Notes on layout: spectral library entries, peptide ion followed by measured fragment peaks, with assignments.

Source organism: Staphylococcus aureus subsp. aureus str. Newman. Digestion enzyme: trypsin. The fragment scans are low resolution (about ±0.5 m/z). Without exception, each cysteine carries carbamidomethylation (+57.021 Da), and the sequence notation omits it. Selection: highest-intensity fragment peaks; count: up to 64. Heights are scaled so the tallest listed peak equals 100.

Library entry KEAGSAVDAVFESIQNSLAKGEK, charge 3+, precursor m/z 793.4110
240.2,2.0 <b2-H2O>
333.2,5.8 <y3>
461.3,5.7 <y4>
479.3,3.1
487.9,2.1 <y9²⁺>
532.4,6.5 <y5>
544.5,4.4
588.0,9.5 <y11²⁺>
629.4,2.0
637.4,2.6 <b13-H2O²⁺>
643.5,5.5
645.5,6.3 <y6>
646.6,4.0
652.6,4.4 <y12²⁺>
684.6,3.3
725.9,9.0 <y13²⁺>
726.6,4.6
732.5,9.6 <y7>
739.8,4.7
758.5,7.3 <b8>
775.7,21.8 <y14²⁺>
781.8,18.1
810.9,5.9 <y15²⁺>
811.7,6.4
829.5,10.6 <b9>
841.9,4.4
846.6,20.2 <y8>
847.6,7.5 <y8 M+1>
868.7,14.1 <y16²⁺>
880.1,5.7
918.3,18.7 <y17²⁺>
919.4,5.6
928.6,20.1 <b10>
929.6,9.2 <b10 M+1>
953.9,12.6 <y18²⁺>
957.7,12.7 <y9-NH3>
958.7,10.3
974.7,22.0 <y9>
975.7,8.6 <y9 M+1>
997.3,10.7 <y19²⁺>
1026.0,23.9 <y20²⁺>
1052.3,15.3 <b21²⁺ or y21-H2O²⁺>
1053.3,5.3
1061.4,100.0 <y21²⁺>
1062.2,21.7
1087.9,6.5 <y10>
1108.3,6.5
1117.0,32.3 <b22²⁺>
1117.8,9.1
1125.9,89.3 <y22²⁺>
1126.7,20.8
1174.8,13.4 <y11>
1175.8,5.9 <y11 M+1>
1204.8,4.6 <b12>
1205.9,2.3 <b12 M+1>
1273.9,3.3
1274.8,2.3
1288.9,2.2
1291.9,2.6
1304.0,7.4
1304.8,4.2
1405.9,2.3
1451.0,5.0 <y13>
1452.0,4.3 <y13 M+1>
Estimated confidence: firm, 99%

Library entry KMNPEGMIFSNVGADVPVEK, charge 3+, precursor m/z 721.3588
373.3,3.2
388.7,3.9
389.3,5.0
436.2,2.6
471.2,3.7 <b4>
472.4,22.8 <y4>
473.4,6.1 <y4 M+1>
476.3,3.8
479.3,3.6
528.7,4.2
529.6,3.3
531.0,3.7
533.3,3.3
543.3,3.8
558.4,5.7
571.4,7.3 <y5>
592.5,5.8
593.4,5.7
605.7,6.8
616.4,7.9
625.3,7.4
657.1,14.9
666.2,32.6 <b12-H2O²⁺>
674.8,50.2 <b12²⁺>
675.5,25.0
686.6,16.7 <y6>
699.2,20.3
703.5,35.2 <b13²⁺>
704.4,20.3
712.3,21.2
757.7,10.8 <y7>
787.8,6.9
788.5,9.1 <b7>
796.7,13.9 <b15²⁺>
814.5,100.0 <y8>
815.5,29.9 <y8 M+1>
836.0,7.4
837.3,12.6
838.2,8.1
846.1,37.5 <b16²⁺>
873.4,7.1
890.6,10.8
894.7,6.7 <b17²⁺>
901.6,8.0 <b8>
913.6,10.1 <y9>
947.9,21.9
948.7,15.1
951.6,5.5
962.0,37.1
975.6,4.3
999.5,4.9
1004.9,6.1
1008.7,13.0 <b19²⁺ or y19-H2O²⁺>
1048.7,4.0 <b9>
1080.9,2.9
1091.8,2.7
1103.7,3.0
1124.5,4.7
1127.8,7.3
1128.7,3.9
1191.7,2.5
1220.2,2.7
1221.7,3.1
1249.8,3.2 <b11>
Estimated confidence: firm, 99%

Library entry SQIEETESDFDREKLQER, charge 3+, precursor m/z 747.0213
214.2,1.2
216.1,2.1 <b2>
294.3,1.1
331.2,1.2
359.3,1.3
389.1,3.2
412.3,1.7
440.3,1.1
447.4,1.2
458.4,1.8
473.4,1.4
479.9,4.5 <y7²⁺>
485.4,1.9
488.4,1.3
502.5,1.7
528.3,1.3
537.5,2.1 <y8²⁺>
545.4,1.5
574.4,1.6
590.7,1.9
591.5,1.9
611.2,7.9
632.5,2.3
652.6,19.2
653.3,4.0
675.5,9.0 <y16³⁺>
685.6,7.1
690.1,8.8
712.1,10.2 <y11²⁺>
729.7,23.1
735.7,7.4
737.8,11.5
771.0,2.5
776.6,3.5 <y12²⁺>
818.7,2.7
819.9,1.3
826.9,9.9 <y13²⁺>
827.6,6.2
850.6,1.6
882.8,6.4
891.7,23.1 <y14²⁺>
917.6,4.4
925.6,2.5
937.8,2.5
947.2,14.6 <y15-H2O²⁺>
948.5,2.5
956.3,69.5 <y15²⁺>
978.4,18.1
979.2,3.9
1003.9,3.9
1012.8,100.0 <y16²⁺>
1013.5,4.5
1046.7,3.9
1051.6,3.5
1053.8,2.2
1065.7,3.2
1066.6,1.3
1159.9,1.2
1183.3,1.2
1200.7,1.1
1211.8,1.1
1234.7,2.3
1274.9,1.8
1281.9,1.1
Estimated confidence: firm, 99%